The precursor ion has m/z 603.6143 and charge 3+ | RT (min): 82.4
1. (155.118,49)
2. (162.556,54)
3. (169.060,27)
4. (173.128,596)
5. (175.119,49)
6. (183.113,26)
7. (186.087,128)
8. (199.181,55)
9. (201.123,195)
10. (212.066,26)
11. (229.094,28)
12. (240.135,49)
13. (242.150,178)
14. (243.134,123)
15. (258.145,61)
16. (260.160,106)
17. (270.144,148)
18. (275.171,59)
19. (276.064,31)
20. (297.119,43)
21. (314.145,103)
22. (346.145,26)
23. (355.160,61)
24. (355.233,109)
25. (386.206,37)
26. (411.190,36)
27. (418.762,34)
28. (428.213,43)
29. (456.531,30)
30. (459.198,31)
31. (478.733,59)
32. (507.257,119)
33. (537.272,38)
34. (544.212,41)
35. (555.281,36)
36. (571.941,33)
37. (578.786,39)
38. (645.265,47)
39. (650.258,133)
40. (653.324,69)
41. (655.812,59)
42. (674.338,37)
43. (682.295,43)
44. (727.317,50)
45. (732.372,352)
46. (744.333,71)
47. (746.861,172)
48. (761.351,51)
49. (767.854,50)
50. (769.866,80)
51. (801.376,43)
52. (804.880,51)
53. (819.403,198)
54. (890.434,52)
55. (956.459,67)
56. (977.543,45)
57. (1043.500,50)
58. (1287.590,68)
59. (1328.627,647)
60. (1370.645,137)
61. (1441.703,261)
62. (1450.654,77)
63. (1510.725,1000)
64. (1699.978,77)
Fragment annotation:
ion	m/z
y2 +QK	275.171
y4 +TM	507.257
y6 +PQ	732.372
y7 +S	819.403
y8 +H	956.459
y8^2+	478.733
y9 +S	1043.500
y10^2+ +L	578.786
y12 +GD	1328.627
y13 +L	1441.703
b2 +SL	201.123
y2-NH3	258.145
y12-H2O^2+	655.812
y14-H3PO4	1510.725
b2-H2O	183.113
b3-H3PO4	270.144
b6-H3PO4	555.281
b13-H3PO4^2+	653.324
a2	173.128
Candidate: SLS(+79.97)LGDLSHSPQTMQK
Confidence in the match: 70%
Alternatives: S(+79.97)LSLGDLSHSPQTMQK, 25%

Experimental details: Origin (species): Carassius carassius. Experimental condition: material: brain; extract: phosphopeptides (TiO2 enrichment). Digestion: trypsin. Instrument used: Q Exactive.